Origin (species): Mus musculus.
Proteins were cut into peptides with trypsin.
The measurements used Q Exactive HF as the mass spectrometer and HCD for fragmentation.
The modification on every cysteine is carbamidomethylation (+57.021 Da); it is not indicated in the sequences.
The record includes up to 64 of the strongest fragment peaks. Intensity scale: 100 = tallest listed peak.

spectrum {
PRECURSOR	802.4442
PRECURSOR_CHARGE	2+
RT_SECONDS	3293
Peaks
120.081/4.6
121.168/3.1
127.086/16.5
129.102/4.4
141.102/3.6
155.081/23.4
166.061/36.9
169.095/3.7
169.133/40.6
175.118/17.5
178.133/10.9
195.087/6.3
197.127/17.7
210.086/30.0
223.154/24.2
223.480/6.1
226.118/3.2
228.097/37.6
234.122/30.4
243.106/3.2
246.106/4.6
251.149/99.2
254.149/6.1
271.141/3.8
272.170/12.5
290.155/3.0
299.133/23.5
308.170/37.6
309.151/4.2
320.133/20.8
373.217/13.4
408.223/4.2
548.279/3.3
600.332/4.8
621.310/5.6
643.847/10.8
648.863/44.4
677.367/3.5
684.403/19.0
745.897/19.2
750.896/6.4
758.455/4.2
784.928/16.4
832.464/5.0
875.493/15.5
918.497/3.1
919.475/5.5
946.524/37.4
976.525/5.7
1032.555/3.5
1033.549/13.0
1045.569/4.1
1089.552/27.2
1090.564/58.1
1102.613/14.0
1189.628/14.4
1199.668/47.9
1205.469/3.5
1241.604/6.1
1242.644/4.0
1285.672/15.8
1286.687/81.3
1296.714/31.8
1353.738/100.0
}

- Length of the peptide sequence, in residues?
  Number of residues: 16.

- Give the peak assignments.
    127.09 int. GP-CO
  155.08 int. GP
  175.12 y1
  195.09 int. HG
  223.15 a2
  228.10 int. SAS-H2O
  246.11 int. SAS
  251.15 b2
  254.15 int. PGV
  290.16 b3-H2O
  308.17 b3
  309.15 int. GPPG
  600.33 y12 2+
  648.86 y13 2+
  677.37 y14 2+
  745.90 y15 2+
  875.49 y8
  946.52 y9
  1102.61 y11
  1199.67 y12
  1296.71 y13
  1353.74 y14

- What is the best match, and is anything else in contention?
    LHGPPGVASASQLLTR (confidence 0.99)

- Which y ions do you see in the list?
  y1, y8, y9, y11, y12, y13, y14 and y15.

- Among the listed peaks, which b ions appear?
  b2 and b3.

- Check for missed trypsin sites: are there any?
  Zero missed sites.

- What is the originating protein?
  Integrator complex subunit 5 (Ints5, Q8CHT3), residues 660 to 675.